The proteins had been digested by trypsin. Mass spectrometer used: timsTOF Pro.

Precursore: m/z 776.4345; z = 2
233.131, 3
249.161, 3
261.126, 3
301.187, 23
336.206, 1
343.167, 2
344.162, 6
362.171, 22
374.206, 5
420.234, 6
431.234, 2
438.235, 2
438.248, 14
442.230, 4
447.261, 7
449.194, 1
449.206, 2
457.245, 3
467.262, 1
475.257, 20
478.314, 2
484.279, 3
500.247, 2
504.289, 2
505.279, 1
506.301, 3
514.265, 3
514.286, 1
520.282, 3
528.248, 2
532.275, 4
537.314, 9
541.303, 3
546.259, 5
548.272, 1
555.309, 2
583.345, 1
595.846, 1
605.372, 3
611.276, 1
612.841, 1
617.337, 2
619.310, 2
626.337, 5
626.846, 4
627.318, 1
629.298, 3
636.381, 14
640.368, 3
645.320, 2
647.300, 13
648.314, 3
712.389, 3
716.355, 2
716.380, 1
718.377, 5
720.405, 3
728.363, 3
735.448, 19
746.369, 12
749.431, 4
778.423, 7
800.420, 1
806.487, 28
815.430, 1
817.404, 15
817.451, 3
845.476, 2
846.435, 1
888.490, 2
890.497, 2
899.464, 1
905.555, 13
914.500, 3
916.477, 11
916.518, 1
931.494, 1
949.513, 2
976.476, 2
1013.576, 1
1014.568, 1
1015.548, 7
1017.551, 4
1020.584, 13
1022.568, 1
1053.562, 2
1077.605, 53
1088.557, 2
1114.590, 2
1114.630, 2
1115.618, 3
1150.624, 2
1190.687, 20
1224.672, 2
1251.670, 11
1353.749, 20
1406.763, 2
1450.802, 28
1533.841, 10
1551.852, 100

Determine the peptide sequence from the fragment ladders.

Charge 2+ and m/z 776.4345 put the neutral mass of the precursor at 1550.854 Da.

The y ladder begins at 19.018 (water plus a proton) and is read from the C-terminus:
y(n) 301.187: +282.169 = a gap, not read here
y(n) 438.248: +137.061 = H
y(n) 537.314: +99.066 = V
y(n) 636.381: +99.067 = V
y(n) 735.448: +99.067 = V
y(n) 806.487: +71.039 = A
y(n) 905.555: +99.068 = V
y(n) 1020.584: +115.029 = D
y(n) 1077.605: +57.021 = G
y(n) 1190.687: +113.082 = L/I
y(n) 1353.749: +163.062 = Y
y(n) 1450.802: +97.053 = P
Intact peptide (MH+) less the final y ion: 101.06 = T

b series (read from the N-terminus; start 1.007, a proton):
b(n) 362.171: +361.164 = a gap, not read here
b(n) 475.257: +113.086 = L/I
b(n) 532.275: +57.018 = G
b(n) 647.300: +115.025 = D
b(n) 746.369: +99.069 = V
b(n) 817.404: +71.035 = A
b(n) 916.477: +99.073 = V
b(n) 1015.548: +99.071 = V
b(n) 1251.670: +236.122 = a gap (could be H + V, in either order)
The gap from the last b ion to the whole peptide (MH+, less water) is 282.18, which corresponds to a gap, not read here

Together the steps give TPYLGDVAVVVH(282.169 Da), with each open stretch written as its mass. Mass does not tell L from I, so L stands for either.

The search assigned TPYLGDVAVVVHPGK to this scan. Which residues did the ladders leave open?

PGK weighs 282.169, for the gap of 282.169.
Total: 1550.846 Da calculated, 1550.854 Da from the precursor.

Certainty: 0.99
Fragment ions: {"y3+": 301.187, "b3-H2O+": 344.162, "b3+": 362.171, "internal PYL": 374.206, "y4-H2O+": 420.234, "y4+": 438.248, "a4+": 447.261, "internal YLGD": 449.206, "b4-H2O+": 457.245, "b4+": 475.257, "b5-H2O+": 514.265, "y5-NH3+": 520.282, "b5+": 532.275, "y5+": 537.314, "y12++": 595.846, "b12-H2O++": 617.337, "a6+": 619.310, "b12++": 626.337, "b6-H2O+": 629.298, "y6+": 636.381, "internal PYLGDV": 645.320, "b6+": 647.300, "a7+": 718.377, "b7-H2O+": 728.363, "y7+": 735.448, "b7+": 746.369, "y8+": 806.487, "b8+": 817.404, "y9+": 905.555, "b9+": 916.477, "b10+": 1015.548, "y10+": 1020.584, "y11+": 1077.605, "y12+": 1190.687, "b12+": 1251.670, "y13+": 1353.749, "y14+": 1450.802, "prec+": 1551.852}